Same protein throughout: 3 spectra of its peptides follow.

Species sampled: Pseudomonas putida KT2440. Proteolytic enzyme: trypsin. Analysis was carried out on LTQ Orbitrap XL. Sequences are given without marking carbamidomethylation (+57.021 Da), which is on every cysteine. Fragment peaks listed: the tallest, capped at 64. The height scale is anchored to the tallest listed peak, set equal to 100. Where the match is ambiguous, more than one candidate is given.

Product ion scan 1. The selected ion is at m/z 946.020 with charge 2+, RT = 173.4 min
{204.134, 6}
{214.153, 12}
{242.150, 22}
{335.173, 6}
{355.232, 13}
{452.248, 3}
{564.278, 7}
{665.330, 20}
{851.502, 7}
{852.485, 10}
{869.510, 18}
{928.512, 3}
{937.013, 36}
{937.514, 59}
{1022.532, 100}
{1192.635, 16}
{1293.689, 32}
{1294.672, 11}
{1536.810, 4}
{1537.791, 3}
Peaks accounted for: 204.134 y2, 214.153 a2, 242.150 b2, 335.173 y3, 355.232 b3, 452.248 b4-H2O, 564.278 y5, 665.330 y6, 851.502 b8-H2O, 852.485 b8-NH3, 869.510 b8, 937.013 p-H2O²⁺, 937.514 p-NH3²⁺, 1022.532 y9, 1192.635 y11, 1293.689 y12, 1536.810 y14
Putative peptide: QLIDKTGIPFITTQMGK
Estimated probability: 0.99

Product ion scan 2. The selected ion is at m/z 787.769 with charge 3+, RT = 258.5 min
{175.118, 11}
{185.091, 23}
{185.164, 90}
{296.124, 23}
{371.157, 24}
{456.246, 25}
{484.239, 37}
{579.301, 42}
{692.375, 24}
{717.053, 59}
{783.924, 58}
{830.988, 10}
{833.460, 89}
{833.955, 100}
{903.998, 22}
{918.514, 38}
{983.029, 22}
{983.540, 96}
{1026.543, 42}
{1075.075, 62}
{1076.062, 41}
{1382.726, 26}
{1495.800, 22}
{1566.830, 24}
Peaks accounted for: 175.118 y1, 185.091 PS internal, 185.164 a2, 371.157 PSEG internal, 484.239 PSEGI internal, 579.301 y4, 692.375 y5, 717.053 y19³⁺, 783.924 y13²⁺, 833.460 y14²⁺, 833.955 y14²⁺ 13C, 918.514 y16²⁺, 983.029 y17²⁺, 983.540 y7, 1026.543 y18²⁺, 1075.075 y19²⁺, 1382.726 y11, 1495.800 y12, 1566.830 y13
Putative peptide: VLPSEGIVALDNGIYKIWFAR
Estimated probability: 0.99

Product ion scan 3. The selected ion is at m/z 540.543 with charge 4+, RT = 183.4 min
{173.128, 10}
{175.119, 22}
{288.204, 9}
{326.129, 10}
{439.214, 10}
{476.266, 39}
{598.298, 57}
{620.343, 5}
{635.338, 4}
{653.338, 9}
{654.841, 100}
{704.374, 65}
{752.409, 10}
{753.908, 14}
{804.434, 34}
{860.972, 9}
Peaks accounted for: 175.119 y1, 288.204 y2, 326.129 GMH internal, 439.214 b4, 476.266 y4, 598.298 y10²⁺, 635.338 b6-H2O, 653.338 b6, 654.841 y11²⁺, 704.374 y12²⁺, 752.409 b7, 753.908 y13²⁺, 804.434 y14²⁺, 860.972 y15²⁺
Putative peptide: LGMHITVVILRDDGYGMIR
Estimated probability: 0.99

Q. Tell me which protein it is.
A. Acetolactate synthase (PP_1157, Q877U6).

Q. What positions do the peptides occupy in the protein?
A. QLIDKTGIPFITTQMGK (219-235), VLPSEGIVALDNGIYKIWFAR (369-389), LGMHITVVILRDDGYGMIR (449-467).

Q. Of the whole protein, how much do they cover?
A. Coverage 10% (57/547 residues).